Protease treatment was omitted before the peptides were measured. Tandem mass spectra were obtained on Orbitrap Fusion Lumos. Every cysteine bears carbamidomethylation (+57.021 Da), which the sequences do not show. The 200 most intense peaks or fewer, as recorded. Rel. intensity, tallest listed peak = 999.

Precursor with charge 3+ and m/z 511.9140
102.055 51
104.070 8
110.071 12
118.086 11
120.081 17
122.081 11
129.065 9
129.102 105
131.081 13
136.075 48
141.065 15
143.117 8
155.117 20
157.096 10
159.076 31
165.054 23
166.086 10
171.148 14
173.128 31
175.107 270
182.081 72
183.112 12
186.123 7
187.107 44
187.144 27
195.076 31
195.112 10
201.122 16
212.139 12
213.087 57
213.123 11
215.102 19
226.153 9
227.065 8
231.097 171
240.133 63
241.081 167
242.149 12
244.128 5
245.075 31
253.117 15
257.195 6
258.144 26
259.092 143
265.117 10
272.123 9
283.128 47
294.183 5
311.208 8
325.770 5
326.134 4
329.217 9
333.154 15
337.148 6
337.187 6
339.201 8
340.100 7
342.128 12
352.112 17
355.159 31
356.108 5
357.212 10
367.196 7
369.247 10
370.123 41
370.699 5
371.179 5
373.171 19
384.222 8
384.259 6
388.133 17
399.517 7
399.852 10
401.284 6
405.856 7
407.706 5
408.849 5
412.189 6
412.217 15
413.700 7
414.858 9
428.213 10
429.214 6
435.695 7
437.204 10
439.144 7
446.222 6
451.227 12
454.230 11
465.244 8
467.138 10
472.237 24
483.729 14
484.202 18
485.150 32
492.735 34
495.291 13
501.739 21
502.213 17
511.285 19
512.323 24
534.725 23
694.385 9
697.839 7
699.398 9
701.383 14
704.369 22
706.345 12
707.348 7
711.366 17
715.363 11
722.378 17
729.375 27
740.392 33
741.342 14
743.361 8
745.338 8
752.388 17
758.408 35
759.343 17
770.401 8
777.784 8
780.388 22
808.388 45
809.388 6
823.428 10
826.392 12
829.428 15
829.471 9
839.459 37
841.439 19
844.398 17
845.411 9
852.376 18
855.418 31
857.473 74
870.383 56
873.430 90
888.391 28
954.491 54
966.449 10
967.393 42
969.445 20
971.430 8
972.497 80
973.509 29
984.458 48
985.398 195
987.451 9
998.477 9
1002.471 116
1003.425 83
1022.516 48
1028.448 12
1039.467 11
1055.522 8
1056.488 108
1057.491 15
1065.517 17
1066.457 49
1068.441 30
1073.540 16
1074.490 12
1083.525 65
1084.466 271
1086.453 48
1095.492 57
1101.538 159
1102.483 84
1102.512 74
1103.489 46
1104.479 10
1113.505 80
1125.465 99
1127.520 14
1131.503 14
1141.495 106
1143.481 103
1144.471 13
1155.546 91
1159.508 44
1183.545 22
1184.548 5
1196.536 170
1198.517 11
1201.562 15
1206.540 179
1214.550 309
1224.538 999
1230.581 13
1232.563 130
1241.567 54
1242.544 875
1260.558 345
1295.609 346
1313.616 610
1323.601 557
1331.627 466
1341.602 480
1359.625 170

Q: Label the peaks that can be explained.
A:
175.107 y2+
259.092 b2+
388.133 b3+
759.343 b6+
888.391 b7+
1003.425 b8+
502.213 b8++
1102.483 b9+
1159.508 b10+
1260.558 b11+
1359.625 b12+
157.096 y2-H2O+
357.212 y4-H2O+
241.081 b2-H2O+
370.123 b3-H2O+
485.150 b4-H2O+
741.342 b6-H2O+
870.383 b7-H2O+
435.695 b7-H2O++
1141.495 b10-H2O+
1242.544 b11-H2O+
1341.602 b12-H2O+
102.055 a1+
231.097 a2+
1074.490 a9+
1232.563 a11+
1331.627 a12+
240.133 int VGT-H2O
258.144 int VGT
272.123 int DVG
355.159 int EDK-H2O
373.171 int EDK
472.237 int KEDV
1103.489 b9+ M+1

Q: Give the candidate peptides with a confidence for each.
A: EEEDKKEDVGTVVG (near certain, 99%)

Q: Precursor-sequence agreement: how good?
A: Referenced to the computed m/z of 511.9141, the error is -0.3 ppm.

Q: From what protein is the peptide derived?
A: Endoplasmic reticulum chaperone BiP (HSPA5, P11021, Homo sapiens), residues 19 to 32.

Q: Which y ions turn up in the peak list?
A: y2.